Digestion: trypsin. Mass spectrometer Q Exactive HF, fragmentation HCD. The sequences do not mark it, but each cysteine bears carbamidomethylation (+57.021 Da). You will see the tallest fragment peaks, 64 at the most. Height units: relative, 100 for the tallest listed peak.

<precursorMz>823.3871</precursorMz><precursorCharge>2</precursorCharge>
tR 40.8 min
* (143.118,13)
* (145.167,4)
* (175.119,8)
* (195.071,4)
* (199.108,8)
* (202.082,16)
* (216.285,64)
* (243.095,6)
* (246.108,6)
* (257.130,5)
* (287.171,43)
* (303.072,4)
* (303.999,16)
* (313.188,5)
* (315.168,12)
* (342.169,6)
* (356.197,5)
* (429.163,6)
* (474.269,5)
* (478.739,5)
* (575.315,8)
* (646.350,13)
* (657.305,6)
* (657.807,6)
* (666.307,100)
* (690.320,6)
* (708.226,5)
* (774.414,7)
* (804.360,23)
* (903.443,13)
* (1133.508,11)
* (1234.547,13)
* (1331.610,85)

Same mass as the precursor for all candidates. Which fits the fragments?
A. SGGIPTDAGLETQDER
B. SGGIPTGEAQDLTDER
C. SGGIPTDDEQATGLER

Best fit: C
Number of matched b and y ions: 7 for A, 7 for B and 12 for C.

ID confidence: 0.99
Marked peaks: 175.119 y1, 199.108 internal-PT, 202.082 b3, 287.171 a4, 315.168 b4, 429.163 internal-PTDD, 474.269 y4, 575.315 y5, 646.350 y6, 657.305 y12-H2O^2, 657.807 y12-H2O^2 13C, 666.307 y12^2, 774.414 y7, 903.443 y8, 1133.508 y10, 1234.547 y11, 1331.610 y12